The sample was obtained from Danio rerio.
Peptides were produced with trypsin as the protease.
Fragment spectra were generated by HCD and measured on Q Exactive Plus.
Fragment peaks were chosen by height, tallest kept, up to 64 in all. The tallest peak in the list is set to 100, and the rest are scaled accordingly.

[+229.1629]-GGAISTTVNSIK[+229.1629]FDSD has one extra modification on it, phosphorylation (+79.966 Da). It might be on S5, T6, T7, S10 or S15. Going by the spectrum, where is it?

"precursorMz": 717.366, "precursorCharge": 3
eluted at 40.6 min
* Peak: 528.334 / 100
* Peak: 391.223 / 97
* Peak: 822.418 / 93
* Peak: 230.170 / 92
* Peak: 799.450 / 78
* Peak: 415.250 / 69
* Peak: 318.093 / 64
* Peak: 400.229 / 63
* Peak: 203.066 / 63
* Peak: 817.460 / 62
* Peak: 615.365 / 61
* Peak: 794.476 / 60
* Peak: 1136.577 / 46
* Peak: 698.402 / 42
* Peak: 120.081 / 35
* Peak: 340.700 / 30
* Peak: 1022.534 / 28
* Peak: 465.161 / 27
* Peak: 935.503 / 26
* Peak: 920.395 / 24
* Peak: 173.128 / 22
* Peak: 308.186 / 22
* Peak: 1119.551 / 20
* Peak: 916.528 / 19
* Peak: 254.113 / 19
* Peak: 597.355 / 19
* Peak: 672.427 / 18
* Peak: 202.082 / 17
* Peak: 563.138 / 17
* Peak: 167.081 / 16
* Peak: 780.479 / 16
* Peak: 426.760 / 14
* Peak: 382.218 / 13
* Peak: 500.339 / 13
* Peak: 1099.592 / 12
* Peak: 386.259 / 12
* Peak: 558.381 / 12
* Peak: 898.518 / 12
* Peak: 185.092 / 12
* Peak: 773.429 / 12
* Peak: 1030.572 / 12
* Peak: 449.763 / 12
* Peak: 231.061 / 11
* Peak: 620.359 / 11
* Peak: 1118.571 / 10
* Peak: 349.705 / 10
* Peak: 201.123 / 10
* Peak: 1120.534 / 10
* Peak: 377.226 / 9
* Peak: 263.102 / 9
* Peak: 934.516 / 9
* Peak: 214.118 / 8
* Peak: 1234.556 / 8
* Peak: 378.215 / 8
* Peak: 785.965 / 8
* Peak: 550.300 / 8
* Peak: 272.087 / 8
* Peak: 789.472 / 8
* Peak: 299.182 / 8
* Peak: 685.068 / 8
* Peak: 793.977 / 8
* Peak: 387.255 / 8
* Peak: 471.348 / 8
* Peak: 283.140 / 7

y4 at 563.138, b12^2+ at 794.476 and y5 at 920.395 can be explained by S15 but not by S10. S15 fits b12^2+ at 794.476, b7 at 817.460 and y5 at 920.395; the alternative, T7, fails to. S15 fits b12^2+ at 794.476, b7 at 817.460 and y5 at 920.395; the alternative, T6, fails to. The modification sits at S15, so the peptide is [+229.1629]-GGAISTTVNSIK[+229.1629]FDS[+79.9663]D.

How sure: 99%
Annotation: 120.081 is F immonium | 173.128 is internal-IS-CO | 201.123 is internal-IS | 202.082 is internal-NS | 203.066 is y2-H3PO4 | 214.118 is internal-VN | 230.170 is intact tag | 263.102 is internal-FD | 318.093 is y3-H3PO4 | 387.255 is a3 | 415.250 is b3 | 465.161 is y4-H3PO4 | 471.348 is internal-IK[+229.1629] | 500.339 is a4 | 528.334 is b4 | 558.381 is internal-SIK[+229.1629] | 563.138 is y4 | 597.355 is b5-H2O | 615.365 is b5 | 620.359 is internal-K[+229.1629]FD | 672.427 is internal-NSIK[+229.1629] | 698.402 is b6-H2O | 785.965 is b12-NH3^2+ | 794.476 is b12^2+ | 799.450 is b7-H2O | 817.460 is b7 | 822.418 is y5-H3PO4 | 898.518 is b8-H2O | 916.528 is b8 | 920.395 is y5 | 935.503 is y6-H3PO4 | 1022.534 is y7-H3PO4 | 1030.572 is b9 | 1099.592 is b10-H2O | 1136.577 is y8-H3PO4 | 1234.556 is y8